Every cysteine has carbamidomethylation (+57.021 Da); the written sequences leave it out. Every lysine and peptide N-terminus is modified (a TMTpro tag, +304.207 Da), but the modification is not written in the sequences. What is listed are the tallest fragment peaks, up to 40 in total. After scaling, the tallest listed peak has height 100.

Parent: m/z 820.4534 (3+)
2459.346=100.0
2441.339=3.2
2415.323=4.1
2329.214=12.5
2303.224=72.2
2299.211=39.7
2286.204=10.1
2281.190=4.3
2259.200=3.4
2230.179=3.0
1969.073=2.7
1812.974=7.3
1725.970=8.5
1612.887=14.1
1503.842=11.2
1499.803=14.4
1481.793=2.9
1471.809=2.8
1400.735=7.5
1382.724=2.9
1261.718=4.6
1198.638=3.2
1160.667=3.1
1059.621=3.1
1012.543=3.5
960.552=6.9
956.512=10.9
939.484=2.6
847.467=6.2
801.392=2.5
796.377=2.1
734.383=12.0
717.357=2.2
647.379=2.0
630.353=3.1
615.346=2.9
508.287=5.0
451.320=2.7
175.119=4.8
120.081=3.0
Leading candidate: GERPPDLETTVILPESVFR
Match confidence: very high, 99%
Modifications: only the fixed ones
Monoisotopic mass: 2458.3392 Da
Precursor mass error: -0.3 ppm
Backbone bonds with an ion: 11 of 18
Source protein: Cadherin EGF LAG seven-pass G-type receptor 2 (Celsr2, Q9QYP2)
Position in protein: 1417-1435
Protein's organism: Rattus norvegicus
Precursor neutral mass: 2458.338 Da
Annotated peaks: 120.081 imm F; 175.119 y(1); 508.287 y(4); 630.353 b(3)-17; 647.379 b(3); 717.357 y(6)-17; 734.383 y(6); 847.467 y(7); 939.484 b(6)-17; 956.512 b(6); 960.552 y(8); 1059.621 y(9); 1160.667 y(10); 1198.638 b(8); 1261.718 y(11); 1382.724 b(10)-18; 1400.735 b(10); 1471.809 a(11); 1481.793 b(11)-18; 1499.803 b(11); 1503.842 y(13); 1612.887 b(12); 1725.970 b(13); 1812.974 y(16); 1969.073 y(17); 2459.346 prec

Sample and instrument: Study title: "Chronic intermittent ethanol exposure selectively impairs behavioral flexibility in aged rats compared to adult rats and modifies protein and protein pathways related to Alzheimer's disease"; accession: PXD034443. The sample originates from Rattus norvegicus. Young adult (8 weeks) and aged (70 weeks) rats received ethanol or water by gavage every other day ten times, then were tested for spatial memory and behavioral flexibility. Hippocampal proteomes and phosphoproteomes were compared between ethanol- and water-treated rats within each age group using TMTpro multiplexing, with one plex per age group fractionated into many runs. The sample: material: hippocampus; time: young adult (8 weeks old at start); tmt mix: ethanol gavage and water gavage rats; fraction: 21. The proteins had been digested by trypsin. Instrument used: Q Exactive HF.